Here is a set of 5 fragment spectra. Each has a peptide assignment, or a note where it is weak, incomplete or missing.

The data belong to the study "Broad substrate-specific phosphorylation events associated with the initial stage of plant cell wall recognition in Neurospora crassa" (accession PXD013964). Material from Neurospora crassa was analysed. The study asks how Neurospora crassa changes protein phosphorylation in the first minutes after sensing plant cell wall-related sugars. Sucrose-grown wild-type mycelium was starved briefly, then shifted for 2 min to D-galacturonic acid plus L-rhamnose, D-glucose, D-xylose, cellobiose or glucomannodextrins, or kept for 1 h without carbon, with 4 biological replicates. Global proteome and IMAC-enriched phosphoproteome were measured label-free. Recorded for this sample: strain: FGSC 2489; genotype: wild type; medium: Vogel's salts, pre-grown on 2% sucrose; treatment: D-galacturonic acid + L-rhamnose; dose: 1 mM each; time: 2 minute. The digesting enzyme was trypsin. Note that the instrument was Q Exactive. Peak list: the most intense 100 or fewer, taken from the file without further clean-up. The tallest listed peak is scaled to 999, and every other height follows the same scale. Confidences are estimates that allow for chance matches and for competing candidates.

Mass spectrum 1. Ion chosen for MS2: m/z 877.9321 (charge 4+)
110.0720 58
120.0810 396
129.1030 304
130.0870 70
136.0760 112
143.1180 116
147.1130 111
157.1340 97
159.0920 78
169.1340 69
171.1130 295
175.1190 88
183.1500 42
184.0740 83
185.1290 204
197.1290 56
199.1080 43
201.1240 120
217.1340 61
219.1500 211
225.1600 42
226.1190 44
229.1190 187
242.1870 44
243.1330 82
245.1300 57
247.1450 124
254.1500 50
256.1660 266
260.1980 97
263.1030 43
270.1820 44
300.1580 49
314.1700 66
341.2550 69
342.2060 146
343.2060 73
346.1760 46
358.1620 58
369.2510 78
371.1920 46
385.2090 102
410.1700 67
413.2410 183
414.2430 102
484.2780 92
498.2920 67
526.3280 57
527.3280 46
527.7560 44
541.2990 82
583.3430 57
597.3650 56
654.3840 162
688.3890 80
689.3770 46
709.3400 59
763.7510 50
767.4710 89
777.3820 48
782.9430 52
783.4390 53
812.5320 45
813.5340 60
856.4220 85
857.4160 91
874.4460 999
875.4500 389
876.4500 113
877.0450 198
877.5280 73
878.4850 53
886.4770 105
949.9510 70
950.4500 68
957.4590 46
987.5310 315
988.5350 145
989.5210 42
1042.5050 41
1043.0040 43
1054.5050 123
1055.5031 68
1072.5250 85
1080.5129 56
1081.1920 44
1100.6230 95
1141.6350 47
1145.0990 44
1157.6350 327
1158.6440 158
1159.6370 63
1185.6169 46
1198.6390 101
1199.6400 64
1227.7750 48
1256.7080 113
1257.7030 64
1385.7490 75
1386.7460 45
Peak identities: 147.1130 (y1 +K); 709.3400 (y6); 957.4590 (y8 +TF); 1054.5050 (y9 +P); 527.7560 (y9++); 171.1130 (b2 +VA); 270.1820 (b3 +V); 129.1030 (y1-H2O); 130.0870 (y1-NH3); 245.1300 (y4-H2O++); 143.1180 (a2); 242.1870 (a3); 120.0810 (imm. F); 136.0760 (imm. Y); 1055.5031 (y9 iso1)
Top hit: VAVPPFTFVSFDRPIYESDGKTPTFAMQTMK isolated at M+1
Match probability: 0.90

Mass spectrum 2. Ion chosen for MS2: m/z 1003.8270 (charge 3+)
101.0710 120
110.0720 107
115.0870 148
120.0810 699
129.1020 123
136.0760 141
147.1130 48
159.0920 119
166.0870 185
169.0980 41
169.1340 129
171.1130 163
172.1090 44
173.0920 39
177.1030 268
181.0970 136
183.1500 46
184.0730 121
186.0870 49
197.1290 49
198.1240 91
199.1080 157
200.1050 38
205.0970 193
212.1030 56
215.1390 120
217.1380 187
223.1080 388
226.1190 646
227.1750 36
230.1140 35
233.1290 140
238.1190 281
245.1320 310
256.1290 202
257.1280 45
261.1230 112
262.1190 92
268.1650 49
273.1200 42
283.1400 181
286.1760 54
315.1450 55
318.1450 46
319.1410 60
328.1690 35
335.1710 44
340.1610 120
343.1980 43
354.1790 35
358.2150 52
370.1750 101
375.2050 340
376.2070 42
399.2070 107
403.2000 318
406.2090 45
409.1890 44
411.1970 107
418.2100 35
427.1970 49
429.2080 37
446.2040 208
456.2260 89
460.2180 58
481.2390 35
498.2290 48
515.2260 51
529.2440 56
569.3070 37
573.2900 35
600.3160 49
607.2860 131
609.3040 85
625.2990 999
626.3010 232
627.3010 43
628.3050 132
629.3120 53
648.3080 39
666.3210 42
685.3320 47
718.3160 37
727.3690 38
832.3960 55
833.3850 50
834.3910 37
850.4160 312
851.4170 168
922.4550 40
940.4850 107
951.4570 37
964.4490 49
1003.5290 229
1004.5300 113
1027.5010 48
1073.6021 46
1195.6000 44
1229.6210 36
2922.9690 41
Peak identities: 166.0870 (y1 +F); 223.1080 (y2 +G); 370.1750 (y3 +F); 427.1970 (y4 +G); 625.2990 (y6 +PT); 850.4160 (y8 +PQ); 245.1320 (b2 +LM); 358.2150 (b3 +I); 940.4850 (b10); 1195.6000 (b13 +SPA); 205.0970 (y2-H2O); 409.1890 (y4-H2O); 607.2860 (y6-H2O); 832.3960 (y8-H2O); 833.3850 (y8-NH3); 569.3070 (b6-H2O); 217.1380 (a2); 212.1030 (int GPG); 226.1190 (int AGP); 230.1140 (int TAG); 238.1190 (int ASP-H2O); 256.1290 (int ASP); 262.1190 (int GFG); 268.1650 (int ITA-H2O); 273.1200 (int TNG); 283.1400 (int PGQ); 286.1760 (int ITA); 318.1450 (int PYG); 319.1410 (int NGF); 340.1610 (int GPGQ); 343.1980 (int ITAG); 354.1790 (int PGQA); 403.2000 (int PTGF); 418.2100 (int NGFV); 446.2040 (int PYGQ); 460.2180 (int PTGFG); 481.2390 (int PQPTG); 628.3050 (int PQPTGF); 101.0710 (imm. Q); 120.0810 (imm. F); 136.0760 (imm. Y); 626.3010 (y6 iso1); 627.3010 (y6 iso2); 629.3120 (int PQPTGF iso1); 834.3910 (y8-NH3 iso1); 851.4170 (y8 iso1)
Top hit: LMITAGPGQASPAPYGQTNGFVPQPTGFGF isolated at M+1
Match probability: 0.50
Close rivals: LMITAGPGQASPAPYGQTN(deam)GFVPQPTGFGF (confidence 0.40)

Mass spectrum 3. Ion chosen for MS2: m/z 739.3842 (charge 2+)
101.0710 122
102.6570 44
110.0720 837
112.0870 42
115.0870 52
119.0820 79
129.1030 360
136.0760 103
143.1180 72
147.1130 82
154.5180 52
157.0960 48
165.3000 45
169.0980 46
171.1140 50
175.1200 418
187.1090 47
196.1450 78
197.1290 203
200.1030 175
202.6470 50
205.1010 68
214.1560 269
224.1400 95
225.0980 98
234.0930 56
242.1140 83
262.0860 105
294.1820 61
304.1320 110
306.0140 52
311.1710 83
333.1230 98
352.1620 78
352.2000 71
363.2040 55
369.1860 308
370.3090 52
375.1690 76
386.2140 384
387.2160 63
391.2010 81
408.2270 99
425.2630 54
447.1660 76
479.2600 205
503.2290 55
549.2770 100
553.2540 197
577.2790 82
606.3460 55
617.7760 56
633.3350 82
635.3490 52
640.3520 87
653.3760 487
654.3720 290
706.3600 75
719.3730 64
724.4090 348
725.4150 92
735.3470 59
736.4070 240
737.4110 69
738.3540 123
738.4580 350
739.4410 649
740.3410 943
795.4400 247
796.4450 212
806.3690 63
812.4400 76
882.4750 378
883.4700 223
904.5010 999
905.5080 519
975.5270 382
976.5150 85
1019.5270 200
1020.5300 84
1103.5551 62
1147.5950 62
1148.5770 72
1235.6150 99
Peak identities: 175.1200 (y1 +R); 386.2140 (y3 +PN); 653.3760 (y6 +PGI); 724.4090 (y7 +A); 795.4400 (y8 +A); 882.4750 (y9 +S); 1019.5270 (y10 +H); 1147.5950 (y12 +GA); 369.1860 (y3-NH3); 224.1400 (b2-H2O); 311.1710 (b3-H2O); 577.2790 (b6-NH3); 735.3470 (b8-NH3); 806.3690 (b9-NH3); 101.0710 (a1); 214.1560 (a2); 143.1180 (int GI-CO); 169.0980 (int AP); 171.1140 (int GI); 225.0980 (int HS); 479.2600 (int PGIPN); 110.0720 (imm. H); 112.0870 (imm. R-NH3); 387.2160 (y3 iso1); 725.4150 (y7 iso1); 796.4450 (y8 iso1); 1020.5300 (y10 iso1)
Top hit: QLSGAHSAAPGIPNR isolated at M+2
Match probability: 0.80
Close rivals: Q(deam)LSGAHSAAPGIPNR isolated at M+1 (confidence 0.10)

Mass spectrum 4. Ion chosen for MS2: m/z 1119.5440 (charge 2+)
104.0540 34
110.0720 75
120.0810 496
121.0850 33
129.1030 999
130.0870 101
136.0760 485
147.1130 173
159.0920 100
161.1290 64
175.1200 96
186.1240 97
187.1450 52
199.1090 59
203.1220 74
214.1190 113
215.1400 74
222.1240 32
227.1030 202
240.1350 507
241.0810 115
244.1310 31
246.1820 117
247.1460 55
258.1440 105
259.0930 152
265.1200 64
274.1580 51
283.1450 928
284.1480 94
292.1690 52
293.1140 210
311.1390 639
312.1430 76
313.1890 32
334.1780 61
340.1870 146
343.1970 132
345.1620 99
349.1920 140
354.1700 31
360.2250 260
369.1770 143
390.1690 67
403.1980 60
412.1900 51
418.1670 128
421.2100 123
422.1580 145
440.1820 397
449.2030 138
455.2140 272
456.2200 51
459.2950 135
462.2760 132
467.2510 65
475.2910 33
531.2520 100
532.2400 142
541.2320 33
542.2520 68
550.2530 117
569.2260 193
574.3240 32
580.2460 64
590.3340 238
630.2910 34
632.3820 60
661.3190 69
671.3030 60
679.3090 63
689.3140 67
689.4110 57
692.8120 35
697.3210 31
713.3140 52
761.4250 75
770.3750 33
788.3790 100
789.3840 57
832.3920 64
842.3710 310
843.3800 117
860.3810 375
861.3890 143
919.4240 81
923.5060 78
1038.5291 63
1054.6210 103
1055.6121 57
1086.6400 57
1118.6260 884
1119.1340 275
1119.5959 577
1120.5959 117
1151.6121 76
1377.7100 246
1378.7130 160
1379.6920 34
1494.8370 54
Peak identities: 147.1130 (y1 +K); 246.1820 (y2 +V); 360.2250 (y3 +N); 459.2950 (y4 +V); 590.3340 (y5 +M); 923.5060 (y8 +SFV); 1038.5291 (y9 +D); 1151.6121 (y10 +I); 1377.7100 (y12 +PE); 311.1390 (b2 +FY); 440.1820 (b3 +E); 569.2260 (b4 +E); 697.3210 (b5 +K); 860.3810 (b6 +Y); 129.1030 (y1-H2O); 130.0870 (y1-NH3); 343.1970 (y3-NH3); 679.3090 (b5-H2O); 842.3710 (b6-H2O); 283.1450 (a2); 412.1900 (a3); 541.2320 (a4); 832.3920 (a6); 186.1240 (int VN-CO); 199.1090 (int PE-CO); 214.1190 (int VN); 227.1030 (int PE); 240.1350 (int EK-H2O); 241.0810 (int EE-H2O); 247.1460 (int FV); 258.1440 (int EK); 259.0930 (int EE); 265.1200 (int YE-CO); 293.1140 (int YE); 313.1890 (int VNV); 334.1780 (int SFV); 340.1870 (int PEI); 345.1620 (int MVN); 390.1690 (int YPE); 403.1980 (int EKY-H2O); 421.2100 (int EKY); 422.1580 (int YEE); 449.2030 (int DSFV); 455.2140 (int PEID); 550.2530 (int YEEK); 689.3140 (int PEIDSF); 104.0540 (imm. M); 120.0810 (imm. F); 136.0760 (imm. Y); 121.0850 (imm. F iso1); 284.1480 (a2 iso1); 312.1430 (b2 iso1); 456.2200 (int PEID iso1); 843.3800 (b6-H2O iso1); 861.3890 (b6 iso1); 1378.7130 (y12 iso1)
Top hit: FYEEKYPEIDSFVMVNVK isolated at M+1
Match probability: 0.99

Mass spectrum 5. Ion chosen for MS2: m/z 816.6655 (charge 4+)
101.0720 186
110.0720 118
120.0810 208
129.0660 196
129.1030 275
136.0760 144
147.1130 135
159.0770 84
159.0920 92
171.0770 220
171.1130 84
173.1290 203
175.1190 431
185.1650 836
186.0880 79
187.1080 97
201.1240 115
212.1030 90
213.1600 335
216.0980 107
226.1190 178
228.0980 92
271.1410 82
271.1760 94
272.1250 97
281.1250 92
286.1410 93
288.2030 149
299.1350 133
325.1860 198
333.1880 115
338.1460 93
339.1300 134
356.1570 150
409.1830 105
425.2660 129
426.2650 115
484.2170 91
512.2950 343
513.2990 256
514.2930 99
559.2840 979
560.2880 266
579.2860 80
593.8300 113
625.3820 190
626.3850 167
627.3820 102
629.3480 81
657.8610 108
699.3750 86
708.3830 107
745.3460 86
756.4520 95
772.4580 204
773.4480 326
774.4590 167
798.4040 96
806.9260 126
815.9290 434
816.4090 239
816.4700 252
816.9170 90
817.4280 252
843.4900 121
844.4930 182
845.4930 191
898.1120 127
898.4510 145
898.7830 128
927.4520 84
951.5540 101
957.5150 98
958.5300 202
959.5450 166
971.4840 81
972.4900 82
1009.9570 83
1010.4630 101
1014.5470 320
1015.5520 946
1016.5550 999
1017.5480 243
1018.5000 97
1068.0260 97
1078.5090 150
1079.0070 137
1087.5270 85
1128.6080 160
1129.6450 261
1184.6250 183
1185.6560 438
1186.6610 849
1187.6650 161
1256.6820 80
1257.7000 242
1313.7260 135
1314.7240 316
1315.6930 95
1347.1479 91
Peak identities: 175.1190 (y1 +R); 333.1880 (y3 +GT); 559.2840 (y5 +PE); 745.3460 (y7 +AD); 1087.5270 (y10 +KVD); 1078.5090 (y19++); 898.1120 (y24+++); 213.1600 (b2 +VL); 271.1410 (y5-H2O++); 185.1650 (a2); 816.4090 (precursor++++); 272.1250 (int GDV); 286.1410 (int LGD); 325.1860 (int PQV); 101.0720 (imm. Q); 110.0720 (imm. H); 120.0810 (imm. F); 560.2880 (y5 iso1); 898.4510 (y24+++ iso1); 898.7830 (y24+++ iso2); 1079.0070 (y19++ iso1)
Top hit: VLGDVSPQVLVHC(cam)AANRFPDKVDADPEGTR isolated at M+1
Match probability: 0.85